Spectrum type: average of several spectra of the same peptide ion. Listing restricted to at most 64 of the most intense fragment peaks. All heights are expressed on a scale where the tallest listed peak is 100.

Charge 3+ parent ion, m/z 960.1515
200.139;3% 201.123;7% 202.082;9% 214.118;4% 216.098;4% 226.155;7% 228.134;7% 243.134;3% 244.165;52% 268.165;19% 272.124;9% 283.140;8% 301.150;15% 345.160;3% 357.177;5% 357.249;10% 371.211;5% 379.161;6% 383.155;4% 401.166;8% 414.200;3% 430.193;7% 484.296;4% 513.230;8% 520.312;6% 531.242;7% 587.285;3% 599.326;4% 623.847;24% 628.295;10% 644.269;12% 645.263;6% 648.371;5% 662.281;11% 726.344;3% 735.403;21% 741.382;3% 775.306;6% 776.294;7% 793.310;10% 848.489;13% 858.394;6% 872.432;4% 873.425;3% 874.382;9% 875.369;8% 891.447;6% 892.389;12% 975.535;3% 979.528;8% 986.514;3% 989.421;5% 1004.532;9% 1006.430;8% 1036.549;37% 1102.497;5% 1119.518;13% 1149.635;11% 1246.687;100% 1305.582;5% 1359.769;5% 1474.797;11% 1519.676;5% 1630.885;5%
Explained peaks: 244.17 (y2+), 357.25 (y3+), 520.31 (y4+), 648.37 (y5+), 735.40 (y6+), 848.49 (y7+), 979.53 (y8+), 1036.55 (y9+), 1149.64 (y10+), 1246.69 (y11+), 623.85 (y11++), 1359.77 (y12+), 1474.80 (y13+), 1630.89 (y15+), 202.08 (b2+), 301.15 (b3+), 430.19 (b4+), 531.24 (b5+), 662.28 (b6+), 892.39 (b8+), 1006.43 (b9+), 1119.52 (b10+), 1305.58 (b12+), 1519.68 (b14+), 226.16 (y2-H2O+), 283.14 (b3-H2O+), 513.23 (b5-H2O+), 644.27 (b6-H2O+), 775.31 (b7-H2O+), 776.29 (b7-NH3+), 874.38 (b8-H2O+), 875.37 (b8-NH3+), 1102.50 (b10-NH3+), 200.14 (int. NL-CO), 201.12 (int. IS), 214.12 (int. VN), 216.10 (int. SQ), 228.13 (int. NL), 243.13 (int. LE), 268.17 (int. PLG), 272.12 (int. GVD), 345.16 (int. MVN), 357.18 (int. NLE), 379.16 (int. SQY), 401.17 (int. EGVD), 414.20 (int. NLEG), 599.33 (int. PLGMIS), 645.26 (b6-H2O+ M+1)
Putative IDs:
1. NSVETMMVNLEGVDIPLGMISQYLPK (99%)
Modified residues: none
Chemical formula: C126H208N30O40S3
Calculated monoisotopic mass: 2877.4326 Da
Explained intensity: 87%
Source protein: D-tagatose-1,6-bisphosphate aldolase subunit GatZ (gatZ, P0C8J8)
Protein's organism: Escherichia coli

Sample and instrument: The sample was sourced from Escherichia coli. Ion dissociation was performed by HCD.